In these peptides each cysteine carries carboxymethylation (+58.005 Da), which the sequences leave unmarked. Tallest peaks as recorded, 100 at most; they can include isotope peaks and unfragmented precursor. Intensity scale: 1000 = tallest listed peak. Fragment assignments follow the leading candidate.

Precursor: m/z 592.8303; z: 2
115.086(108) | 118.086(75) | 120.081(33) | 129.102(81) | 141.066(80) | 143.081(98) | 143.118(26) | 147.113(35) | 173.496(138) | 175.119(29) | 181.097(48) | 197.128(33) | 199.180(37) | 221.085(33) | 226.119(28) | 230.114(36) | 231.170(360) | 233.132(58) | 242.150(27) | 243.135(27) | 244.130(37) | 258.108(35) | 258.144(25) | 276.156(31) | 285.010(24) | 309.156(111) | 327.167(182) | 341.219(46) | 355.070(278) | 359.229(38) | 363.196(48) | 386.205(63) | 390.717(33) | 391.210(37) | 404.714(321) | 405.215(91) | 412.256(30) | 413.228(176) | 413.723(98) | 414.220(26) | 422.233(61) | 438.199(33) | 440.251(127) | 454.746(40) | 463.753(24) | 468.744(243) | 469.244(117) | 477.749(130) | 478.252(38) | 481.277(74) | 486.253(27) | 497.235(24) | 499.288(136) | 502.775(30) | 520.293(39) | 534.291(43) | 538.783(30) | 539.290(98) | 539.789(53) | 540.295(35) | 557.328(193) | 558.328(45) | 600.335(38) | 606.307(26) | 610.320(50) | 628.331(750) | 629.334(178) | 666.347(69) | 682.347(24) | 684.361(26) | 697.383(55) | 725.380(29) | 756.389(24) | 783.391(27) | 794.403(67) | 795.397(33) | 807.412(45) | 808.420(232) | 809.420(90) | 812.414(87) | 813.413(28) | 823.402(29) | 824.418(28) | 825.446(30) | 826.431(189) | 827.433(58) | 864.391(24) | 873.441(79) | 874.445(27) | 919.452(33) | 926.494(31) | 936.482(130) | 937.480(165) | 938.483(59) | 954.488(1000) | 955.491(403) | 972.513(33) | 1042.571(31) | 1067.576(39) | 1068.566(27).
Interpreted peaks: [(118.086, "y1 +V"), (231.170, "y2 +I"), (359.229, "y3 +Q"), (557.328, "y5 +PT"), (1042.571, "y9"), (143.081, "b2 +AA"), (258.108, "b3 +D"), (386.205, "b4 +K"), (499.288, "b5 +L"), (628.331, "b6 +E"), (725.380, "b7 +P"), (363.196, "b7^2"), (826.431, "b8 +T"), (413.723, "b8^2"), (954.488, "b9 +Q"), (477.749, "b9^2"), (1067.576, "b10 +I"), (534.291, "b10^2"), (341.219, "y3-18"), (481.277, "b5-18"), (610.320, "b6-18"), (808.420, "b8-18"), (404.714, "b8-18^2"), (936.482, "b9-18"), (468.744, "b9-18^2"), (115.086, "a2"), (230.114, "a3"), (600.335, "a6"), (926.494, "a9"), (242.150, "int. QI"), (243.135, "int. LE"), (244.130, "int. DK"), (309.156, "int. PTQ-18"), (327.167, "int. PTQ"), (440.251, "int. PTQI"), (486.253, "int. DKLE"), (405.215, "b8-18^2 isotope"), (414.220, "b8^2 isotope"), (469.244, "b9-18^2 isotope"), (478.252, "b9^2 isotope"), (558.328, "y5 isotope"), (629.334, "b6 isotope"), (809.420, "b8-18 isotope"), (827.433, "b8 isotope"), (955.491, "b9 isotope")]
Top candidate: AADKLEPTQIV, high
Modifications: none
Calculated mass: 1183.6449 Da
Bond coverage: 9 of 10
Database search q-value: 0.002
Protein: BPI fold containing family B member 1 (BPIFB1, A0A4X1T1S8)
Protein's organism: Sus scrofa

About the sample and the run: Species sampled: Sus scrofa. Recorded for this sample: material: vocal fold; treatment: decellularized. enzyme=trypsin. The instrument used was Orbitrap Fusion.